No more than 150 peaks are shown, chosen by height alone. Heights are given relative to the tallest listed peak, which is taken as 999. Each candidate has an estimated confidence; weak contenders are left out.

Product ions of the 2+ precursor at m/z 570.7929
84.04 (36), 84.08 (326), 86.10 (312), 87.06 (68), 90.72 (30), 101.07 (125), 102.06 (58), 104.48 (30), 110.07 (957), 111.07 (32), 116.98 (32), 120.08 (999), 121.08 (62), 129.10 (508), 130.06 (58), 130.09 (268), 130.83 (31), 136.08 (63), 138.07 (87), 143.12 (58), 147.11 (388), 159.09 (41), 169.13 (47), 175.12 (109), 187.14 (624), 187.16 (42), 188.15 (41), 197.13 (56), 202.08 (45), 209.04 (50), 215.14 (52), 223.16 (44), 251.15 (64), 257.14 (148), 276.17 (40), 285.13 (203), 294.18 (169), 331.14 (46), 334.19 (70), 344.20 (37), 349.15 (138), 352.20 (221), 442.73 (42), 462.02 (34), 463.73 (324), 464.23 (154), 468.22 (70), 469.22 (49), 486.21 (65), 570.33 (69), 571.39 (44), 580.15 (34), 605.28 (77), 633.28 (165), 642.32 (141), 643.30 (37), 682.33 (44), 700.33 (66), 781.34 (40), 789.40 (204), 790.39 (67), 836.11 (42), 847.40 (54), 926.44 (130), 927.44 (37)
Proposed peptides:
- TLHFSNFFK, probability 99%
PTMs: none
Elemental formula: C56H77N13O13
Calculated mass: 1139.5764 Da
Explained intensity: 81%
Bonds covered: 6 of 8
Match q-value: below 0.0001
Protein match: NADH-quinone oxidoreductase, subunit F (nuoF, A0A0K2GHL7)
Protein positions: 333-341
Organism: Nitrospira moscoviensis
Neutral mass: 1139.571 Da
Residues the ladder does not order: T1-L2, S5-N6
Annotation: y1 at 147.11, y2 at 294.18, y5 at 642.32, y6 at 789.40, y7 at 926.44, y7++ at 463.73, b2 at 215.14, b3 at 352.20, b6 at 700.33, b7 at 847.40, y1-H2O at 129.10, y1-NH3 at 130.09, y2-H2O at 276.17, b2-H2O at 197.13, b3-H2O at 334.19, b6-H2O at 682.33, a2 at 187.14, int SN at 202.08, int LH-CO at 223.16, int LH at 251.15, int HF-CO at 257.14, int HF at 285.13, int FSN-H2O at 331.14, int FSN at 349.15, int HFSN at 486.21, K-NH3 immonium at 84.08, L/I immonium at 86.10, N immonium at 87.06, H immonium at 110.07, F immonium at 120.08, H immonium M+1 at 111.07, F immonium M+1 at 121.08, a2 M+1 at 188.15, y7++ M+1 at 464.23, y7 M+1 at 927.44

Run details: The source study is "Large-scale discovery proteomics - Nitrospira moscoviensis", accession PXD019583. The sample originates from Nitrospira moscoviensis. Recorded for this sample: run type: fraction series; strain: M-1; genome: NZ_CP011801.1; material: cells; medium: NOB mineral salts medium with nitrite; setting: membrane bioreactor, steady state; extract: soluble protein fraction, high pH reversed-phase fractionated; fraction: high pH fraction 8. Digestion of the proteins employed trypsin. These spectra were measured on Q Exactive.